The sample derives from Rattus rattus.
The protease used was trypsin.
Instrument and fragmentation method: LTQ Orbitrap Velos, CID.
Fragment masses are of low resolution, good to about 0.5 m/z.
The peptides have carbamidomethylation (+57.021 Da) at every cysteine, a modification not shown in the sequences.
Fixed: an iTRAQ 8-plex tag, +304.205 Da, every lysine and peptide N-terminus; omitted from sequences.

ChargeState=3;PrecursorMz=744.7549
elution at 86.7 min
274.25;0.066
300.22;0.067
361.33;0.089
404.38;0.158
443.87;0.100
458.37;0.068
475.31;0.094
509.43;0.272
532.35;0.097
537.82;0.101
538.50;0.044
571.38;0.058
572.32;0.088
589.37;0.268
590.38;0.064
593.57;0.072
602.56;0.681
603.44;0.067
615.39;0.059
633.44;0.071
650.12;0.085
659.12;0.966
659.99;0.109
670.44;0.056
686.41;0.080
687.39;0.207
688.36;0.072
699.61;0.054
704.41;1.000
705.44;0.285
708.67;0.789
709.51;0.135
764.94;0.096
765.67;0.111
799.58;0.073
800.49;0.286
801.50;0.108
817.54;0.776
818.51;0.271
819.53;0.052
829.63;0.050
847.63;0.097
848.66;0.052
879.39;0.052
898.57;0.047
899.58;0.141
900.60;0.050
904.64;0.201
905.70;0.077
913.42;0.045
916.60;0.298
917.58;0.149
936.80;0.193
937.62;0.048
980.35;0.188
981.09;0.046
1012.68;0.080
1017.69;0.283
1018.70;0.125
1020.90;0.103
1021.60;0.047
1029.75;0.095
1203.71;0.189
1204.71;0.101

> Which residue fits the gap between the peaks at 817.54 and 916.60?
Observed difference: 99.06. Matching residue: valine (V). Residue mass: 99.07.

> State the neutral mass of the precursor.
2231.243 Da = 3 × (m/z − 1.00728).

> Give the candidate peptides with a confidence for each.
VGATLTGIGELVLDNNSVR
How sure: confident
Other possibilities: nothing close

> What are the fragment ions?
704.41 y6, 659.12 b11^2+, 708.67 b12^2+, 817.54 y7, 602.56 b10^2+, 916.60 y8, 800.49 y15^2+ or y7-NH3, 705.44 y6 M+1, 1017.69 b8, 509.43 b8^2+, 818.51 y7 M+1, 589.37 y5, 687.39 y6-NH3, 904.64 b7, 936.80 b16^2+, 1203.71 b10, 980.35 b17^2+, 404.38 b1, 917.58 y8 M+1, 899.58 y8-NH3, 1018.70 b8 M+1, 537.82 b9^2+, 1204.71 b10 M+1, 847.63 b6, 532.35 b3, 764.94 b13^2+, 1029.75 b18^2+ or y9, 475.31 y4, 361.33 y3, 572.32 y5-NH3, 650.12 b11-H2O^2+, 686.41 y6-H2O, 905.70 b7 M+1, 799.58 y7-H2O, 688.36 y6-NH3 M+1, 593.57 b10-H2O^2+, 633.44 b4, 458.37 y4-NH3, 274.25 y2, 590.38 y5 M+1, 615.39 b4-H2O, 699.61 b12-H2O^2+, 848.66 b6 M+1, 900.60 y8-NH3 M+1, 829.63 b6-H2O, 898.57 y8-H2O

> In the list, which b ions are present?
b1, b3, b4, b6, b7, b8, b9, b10, b11, b12, b13, b16 and b17.